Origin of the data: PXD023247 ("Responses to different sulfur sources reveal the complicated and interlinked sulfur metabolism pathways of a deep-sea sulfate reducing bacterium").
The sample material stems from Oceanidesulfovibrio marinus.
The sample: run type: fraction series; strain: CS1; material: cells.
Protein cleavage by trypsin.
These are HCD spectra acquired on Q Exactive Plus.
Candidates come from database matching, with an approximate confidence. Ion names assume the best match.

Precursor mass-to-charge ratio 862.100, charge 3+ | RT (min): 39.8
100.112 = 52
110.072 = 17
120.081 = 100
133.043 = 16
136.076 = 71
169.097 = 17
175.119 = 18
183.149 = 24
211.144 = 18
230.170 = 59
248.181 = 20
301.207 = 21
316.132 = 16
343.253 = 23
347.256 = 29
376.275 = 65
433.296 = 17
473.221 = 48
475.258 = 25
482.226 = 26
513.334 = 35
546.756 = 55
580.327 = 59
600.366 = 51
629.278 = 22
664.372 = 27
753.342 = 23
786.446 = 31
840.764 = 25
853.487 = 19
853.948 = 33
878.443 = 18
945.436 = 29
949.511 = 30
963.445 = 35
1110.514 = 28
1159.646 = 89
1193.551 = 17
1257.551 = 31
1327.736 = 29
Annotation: 110.072 (immonium H), 120.081 (immonium F), 136.076 (immonium Y), 169.097 (internal PA), 183.149 (internal PI-CO), 211.144 (internal PI), 230.170 (whole tag), 301.207 (b1), 316.132 (internal M(ox)PA), 376.275 (y1), 475.258 (y5++), 513.334 (y2), 580.327 (y7++), 600.366 (y3), 664.372 (y9++), 786.446 (y4), 840.764 (precursor-CH4SO+++), 945.436 (b7-H2O), 949.511 (y5), 963.445 (b7), 1110.514 (b8), 1159.646 (y7), 1193.551 (b9-CH4SO), 1257.551 (b9), 1327.736 (y9)
Call: (tmt)-ASDETETFM(ox)PAPIYWSHK(tmt) - 0.99
PTMs: a TMT 6/10/11-plex tag on the N-terminus, oxidation on M9 and a TMT 6/10/11-plex tag on K18
Formula: C112[13C]8H176N24[15N]2O35S
Calculated monoisotopic mass: 2583.2721 Da
Intensity explained: 69%
Backbone bonds with an ion: 10 of 17
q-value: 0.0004
Neutral mass: 2583.278 Da
Termini: one end was not made by the enzyme